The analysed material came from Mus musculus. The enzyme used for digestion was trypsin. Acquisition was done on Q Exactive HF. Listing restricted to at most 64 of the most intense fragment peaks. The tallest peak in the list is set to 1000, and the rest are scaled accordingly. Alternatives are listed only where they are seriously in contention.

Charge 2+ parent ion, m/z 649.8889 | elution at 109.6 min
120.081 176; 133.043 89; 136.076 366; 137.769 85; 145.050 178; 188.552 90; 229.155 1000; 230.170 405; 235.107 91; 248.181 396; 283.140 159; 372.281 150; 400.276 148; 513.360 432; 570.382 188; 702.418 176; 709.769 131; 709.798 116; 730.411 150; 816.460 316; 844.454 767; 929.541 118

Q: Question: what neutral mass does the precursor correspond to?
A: The value is 1297.763 Da, the product of (m/z − 1.00728) and 2.

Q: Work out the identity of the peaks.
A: 229.155 y2 +PL; 400.276 b2 +(+229.16)-GL; 513.360 b3 +L; 570.382 b4 +G; 730.411 b5 +C(+57.02); 844.454 b6 +N; 372.281 a2; 702.418 a5; 816.460 a6; 133.043 imm(C(cam)); 230.170 intact tag

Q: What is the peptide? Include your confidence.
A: (+229.16)-GLLGC(+57.02)NIIPL, 0.99

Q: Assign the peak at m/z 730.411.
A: The peak at m/z 730.411 is b5: the first 5 residues (GLLGC), charge 1+.